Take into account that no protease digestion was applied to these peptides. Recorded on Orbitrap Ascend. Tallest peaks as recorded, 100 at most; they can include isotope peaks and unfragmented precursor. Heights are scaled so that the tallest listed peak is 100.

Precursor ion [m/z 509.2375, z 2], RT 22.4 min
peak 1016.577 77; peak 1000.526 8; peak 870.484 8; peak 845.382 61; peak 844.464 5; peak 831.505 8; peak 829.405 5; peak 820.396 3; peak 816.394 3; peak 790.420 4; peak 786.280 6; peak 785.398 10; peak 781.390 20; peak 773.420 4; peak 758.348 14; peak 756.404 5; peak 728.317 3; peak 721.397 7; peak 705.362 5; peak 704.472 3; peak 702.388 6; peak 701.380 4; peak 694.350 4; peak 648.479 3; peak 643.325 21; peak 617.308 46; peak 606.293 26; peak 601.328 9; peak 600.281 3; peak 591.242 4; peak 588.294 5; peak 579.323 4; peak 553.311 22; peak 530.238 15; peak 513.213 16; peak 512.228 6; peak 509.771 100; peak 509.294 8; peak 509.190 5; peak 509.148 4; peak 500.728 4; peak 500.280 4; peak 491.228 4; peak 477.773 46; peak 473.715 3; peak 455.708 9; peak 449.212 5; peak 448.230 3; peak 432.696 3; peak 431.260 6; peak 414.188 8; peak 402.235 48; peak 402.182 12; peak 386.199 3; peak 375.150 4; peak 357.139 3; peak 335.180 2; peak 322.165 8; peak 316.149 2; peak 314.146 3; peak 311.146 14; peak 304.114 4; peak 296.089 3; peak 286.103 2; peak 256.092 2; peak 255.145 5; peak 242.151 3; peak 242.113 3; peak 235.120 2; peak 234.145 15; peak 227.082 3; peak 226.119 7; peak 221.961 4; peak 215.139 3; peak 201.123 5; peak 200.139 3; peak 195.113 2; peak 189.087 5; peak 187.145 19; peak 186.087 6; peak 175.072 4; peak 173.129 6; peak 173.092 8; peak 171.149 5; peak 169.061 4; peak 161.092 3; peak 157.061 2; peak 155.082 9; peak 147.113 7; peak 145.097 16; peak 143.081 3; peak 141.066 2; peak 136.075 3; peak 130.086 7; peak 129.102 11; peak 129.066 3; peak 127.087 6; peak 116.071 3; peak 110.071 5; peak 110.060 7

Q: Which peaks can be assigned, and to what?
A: [(110.071, "imm. H"), (145.097, "a2+"), (155.082, "b2-H2O+"), (173.092, "b2+"), (242.113, "b3-H2O+"), (255.145, "y2+"), (286.103, "TSD-H2O internal"), (304.114, "TSD internal"), (316.149, "SDI internal"), (322.165, "y5++"), (357.139, "b4-H2O+"), (375.150, "b4+"), (402.182, "y3+"), (414.188, "y7-H2O++"), (473.715, "y8++"), (500.728, "precursor-NH3++"), (512.228, "y4-H2O+"), (513.213, "y4-NH3+"), (530.238, "y4+"), (579.323, "y5-CH4SO+"), (643.325, "y5+"), (694.350, "y6-CH4SO+"), (758.348, "y6+"), (845.382, "y7+")]

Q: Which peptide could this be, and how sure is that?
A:
1. ATSDIQM(ox)VH | confident, 99%
Another precursor seems to contribute: VVM(ox)RDPASK [z=2] - y1+ 147.113, y2+ 234.145, y4+ 402.235, b5+ 617.308, b7+ 785.398, y7+ 820.396